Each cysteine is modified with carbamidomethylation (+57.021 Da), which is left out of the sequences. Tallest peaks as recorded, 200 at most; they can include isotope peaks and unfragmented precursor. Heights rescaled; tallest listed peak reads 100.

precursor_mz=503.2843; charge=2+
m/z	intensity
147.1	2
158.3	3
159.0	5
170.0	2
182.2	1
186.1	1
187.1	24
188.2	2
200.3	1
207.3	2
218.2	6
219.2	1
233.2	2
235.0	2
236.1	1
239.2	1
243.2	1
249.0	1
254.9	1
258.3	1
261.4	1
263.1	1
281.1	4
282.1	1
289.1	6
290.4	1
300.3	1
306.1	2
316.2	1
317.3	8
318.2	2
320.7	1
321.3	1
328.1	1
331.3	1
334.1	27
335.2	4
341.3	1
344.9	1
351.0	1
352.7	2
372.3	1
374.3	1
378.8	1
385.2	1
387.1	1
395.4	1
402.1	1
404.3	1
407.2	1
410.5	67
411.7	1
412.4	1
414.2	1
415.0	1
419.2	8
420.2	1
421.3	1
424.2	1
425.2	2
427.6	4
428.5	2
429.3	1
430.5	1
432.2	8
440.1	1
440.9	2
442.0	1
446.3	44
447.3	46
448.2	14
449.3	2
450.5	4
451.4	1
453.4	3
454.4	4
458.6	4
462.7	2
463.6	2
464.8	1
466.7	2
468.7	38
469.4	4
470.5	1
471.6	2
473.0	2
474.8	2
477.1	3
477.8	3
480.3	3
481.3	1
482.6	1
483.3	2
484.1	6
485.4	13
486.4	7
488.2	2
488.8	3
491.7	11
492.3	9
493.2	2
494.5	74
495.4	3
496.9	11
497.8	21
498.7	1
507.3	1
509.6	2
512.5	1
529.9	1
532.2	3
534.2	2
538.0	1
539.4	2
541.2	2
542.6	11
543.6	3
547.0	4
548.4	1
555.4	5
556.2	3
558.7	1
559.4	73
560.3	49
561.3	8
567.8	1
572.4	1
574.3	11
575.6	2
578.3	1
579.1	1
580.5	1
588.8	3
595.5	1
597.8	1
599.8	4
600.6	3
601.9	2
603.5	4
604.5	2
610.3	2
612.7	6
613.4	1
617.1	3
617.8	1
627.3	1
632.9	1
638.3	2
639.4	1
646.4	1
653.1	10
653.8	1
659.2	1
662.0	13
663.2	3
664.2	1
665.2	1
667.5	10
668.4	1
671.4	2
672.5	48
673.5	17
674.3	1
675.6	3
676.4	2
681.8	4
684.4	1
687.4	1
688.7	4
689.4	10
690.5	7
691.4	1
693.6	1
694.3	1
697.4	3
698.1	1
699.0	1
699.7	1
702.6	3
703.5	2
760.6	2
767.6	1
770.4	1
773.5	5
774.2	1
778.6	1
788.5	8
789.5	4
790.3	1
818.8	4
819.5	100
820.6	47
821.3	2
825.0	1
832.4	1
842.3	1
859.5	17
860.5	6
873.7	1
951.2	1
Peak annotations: {"218.2": "y2 +AK", "317.3": "y3 +V", "446.3": "y4 +E", "559.4": "y5 +L", "672.5": "y6 +L", "819.5": "y7 +F", "410.5": "y7++", "187.1": "b2 +GE", "334.1": "b3 +F", "447.3": "b4 +L", "689.4": "b6 +LE", "788.5": "b7 +V", "859.5": "b8 +A", "159.0": "a2", "419.2": "a4", "494.5": "parent-H2O++", "448.2": "b4 M+1", "673.5": "y6 M+1", "789.5": "b7 M+1", "820.6": "y7 M+1", "860.5": "b8 M+1"}
Assignment: GEFLLEVAK (99%)
Modifications: none | Formula: C47H76N10O14 | Share of listed intensity explained: 56% | Bond coverage: 7 of 8 | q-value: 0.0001 | Precursor neutral mass: 1004.554 Da | Residues whose order the peaks leave open: G1-E2

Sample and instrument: The sample is from Eubacterium limosum. Cells lysed (RIPA, urea/thiourea), TCA precipitated, reduced, alkylated, trypsin digested; online 2D LC (high-pH C18 in 8 fractions, then low-pH C18) on Orbitrap Fusion, data-dependent MS/MS. Experimental condition: strain: ATCC 8486; genome: CP019962.1; material: cells; treatment: gamma-butyrobetaine as growth substrate; dose: 50 mM; medium: defined anaerobic low salt medium. Protease for the digest: trypsin. The mass spectrometer was Orbitrap Fusion. Fragment tolerance: 0.5 m/z.